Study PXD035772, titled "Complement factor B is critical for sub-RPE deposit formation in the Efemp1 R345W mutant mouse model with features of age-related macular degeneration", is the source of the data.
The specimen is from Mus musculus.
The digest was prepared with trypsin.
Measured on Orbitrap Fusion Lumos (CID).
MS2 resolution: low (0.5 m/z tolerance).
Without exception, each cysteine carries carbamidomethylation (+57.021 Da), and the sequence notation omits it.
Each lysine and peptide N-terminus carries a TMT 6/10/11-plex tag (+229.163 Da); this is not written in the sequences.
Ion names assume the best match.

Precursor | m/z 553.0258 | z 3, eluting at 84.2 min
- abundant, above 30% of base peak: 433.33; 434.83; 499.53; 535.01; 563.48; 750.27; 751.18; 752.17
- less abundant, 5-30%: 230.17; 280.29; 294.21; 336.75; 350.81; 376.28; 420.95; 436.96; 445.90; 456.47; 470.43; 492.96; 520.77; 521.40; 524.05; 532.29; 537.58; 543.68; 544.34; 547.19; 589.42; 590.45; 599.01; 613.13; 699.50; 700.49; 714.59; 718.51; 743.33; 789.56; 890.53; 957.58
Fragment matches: b1++ at 294.21; b2++ or y5-H2O++ at 350.81; y1 at 376.28; y2 at 433.33; b4++ at 434.83; b5++ or y8-H2O++ at 470.43; y3 at 532.29; b6++ at 535.01; precursor-H2O+++ at 547.19; b7++ at 563.48; y4 at 589.42; y4 M+1 at 590.45; b8++ at 613.13; b2 at 700.49; y5 at 718.51; y6 at 789.56; y8 at 957.58
Possible sequences:
#1 KLPAAEGVGK [firm]
Modifications: only the fixed ones; Molecular formula: C67[13C]12H136N15[15N]3O19; Calculated monoisotopic mass: 1656.0543 Da; Explained intensity: 43%; Species: Mus musculus; Residues the ladder does not order: P3-A4